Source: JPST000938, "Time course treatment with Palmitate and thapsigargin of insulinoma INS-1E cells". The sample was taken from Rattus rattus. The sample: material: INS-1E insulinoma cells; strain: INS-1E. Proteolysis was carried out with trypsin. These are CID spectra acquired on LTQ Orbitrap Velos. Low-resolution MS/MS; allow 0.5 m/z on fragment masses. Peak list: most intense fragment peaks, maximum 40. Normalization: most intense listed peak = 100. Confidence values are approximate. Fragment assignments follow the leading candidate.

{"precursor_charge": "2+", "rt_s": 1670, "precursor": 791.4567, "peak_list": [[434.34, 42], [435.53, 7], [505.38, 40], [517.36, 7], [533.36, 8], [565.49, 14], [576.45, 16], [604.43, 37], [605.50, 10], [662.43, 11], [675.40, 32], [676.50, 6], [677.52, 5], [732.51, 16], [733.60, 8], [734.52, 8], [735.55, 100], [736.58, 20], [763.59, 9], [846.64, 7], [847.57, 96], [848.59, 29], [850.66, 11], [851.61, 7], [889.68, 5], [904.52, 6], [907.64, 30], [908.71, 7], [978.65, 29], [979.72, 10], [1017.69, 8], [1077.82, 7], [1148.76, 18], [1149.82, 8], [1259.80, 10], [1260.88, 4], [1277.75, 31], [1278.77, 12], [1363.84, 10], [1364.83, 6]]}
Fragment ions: 565.49 (y(3)+), 735.55 (y(5)+), 850.66 (y(6)+), 907.64 (y(7)+), 978.65 (y(8)+), 1077.82 (y(9)+), 1148.76 (y(10)+), 434.34 (b(1)+), 505.38 (b(2)+), 604.43 (b(3)+), 675.40 (b(4)+), 732.51 (b(5)+), 847.57 (b(6)+), 904.52 (b(7)+), 1017.69 (b(8)+), 889.68 (y(7)-H2O+), 576.45 (a(3)+), 435.53 (b(1)+ isotope), 605.50 (b(3)+ isotope), 676.50 (b(4)+ isotope), 733.60 (b(5)+ isotope), 736.58 (y(5)+ isotope), 848.59 (b(6)+ isotope), 851.61 (y(6)+ isotope), 908.71 (y(7)+ isotope), 979.72 (y(8)+ isotope), 1149.82 (y(10)+ isotope)
Sequences that fit:
#1 [iTRAQ8plex]-EAVAGN[Deamidated]GIGGK[iTRAQ8plex] - firm, 98%
Elemental formula: C54[13C]14H116N18[15N]2O22; Intensity explained: 83%; Protein match: Chromobox 4 (Cbx4, A0A8I6ACN6); Observed mass: 1580.899 Da; Order taken from the database: G9-K11